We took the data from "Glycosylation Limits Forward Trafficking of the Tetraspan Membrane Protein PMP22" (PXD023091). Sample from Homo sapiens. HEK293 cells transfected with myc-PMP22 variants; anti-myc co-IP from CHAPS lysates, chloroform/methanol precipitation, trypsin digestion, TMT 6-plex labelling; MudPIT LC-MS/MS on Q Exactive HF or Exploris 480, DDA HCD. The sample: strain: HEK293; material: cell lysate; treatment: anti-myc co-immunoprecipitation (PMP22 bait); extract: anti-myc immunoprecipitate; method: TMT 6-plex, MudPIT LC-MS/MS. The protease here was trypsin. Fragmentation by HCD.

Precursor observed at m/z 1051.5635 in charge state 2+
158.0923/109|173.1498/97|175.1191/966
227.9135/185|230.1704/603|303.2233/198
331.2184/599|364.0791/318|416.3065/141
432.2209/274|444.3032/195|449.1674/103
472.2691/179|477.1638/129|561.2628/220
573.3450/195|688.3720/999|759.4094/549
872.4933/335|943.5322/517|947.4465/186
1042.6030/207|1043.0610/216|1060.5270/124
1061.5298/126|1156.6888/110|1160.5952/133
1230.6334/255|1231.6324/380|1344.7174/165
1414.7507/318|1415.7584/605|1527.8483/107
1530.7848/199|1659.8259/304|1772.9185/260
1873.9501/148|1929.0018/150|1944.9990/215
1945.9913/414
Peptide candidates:
1. [TMT6plex]-TIEDAIAVLSVAEEAADR, firm, 99%
Chemical formula: C87[13C]4H153N22[15N]O33 | Calculated monoisotopic mass: 2101.1106 Da | Explained intensity: 65% | Cleavages seen: 12 of 17 | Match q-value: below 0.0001 | Species: Homo sapiens | Observed mass: 2101.112 Da | Stretches of unproven order: S10-E13, A15-D17
Assigned peaks: 158.0923 is y1-NH3, 175.1191 is y1, 230.1704 is tag ion, 303.2233 is a1, 331.2184 is b1, 416.3065 is a2, 432.2209 is y4, 444.3032 is b2, 561.2628 is y5, 573.3450 is b3, 688.3720 is b4, 759.4094 is b5, 872.4933 is b6, 943.5322 is b7, 947.4465 is y9, 1042.6030 is b8, 1060.5270 is y10, 1061.5298 is y10 iso1, 1230.6334 is y12, 1231.6324 is y12 iso1, 1414.7507 is y14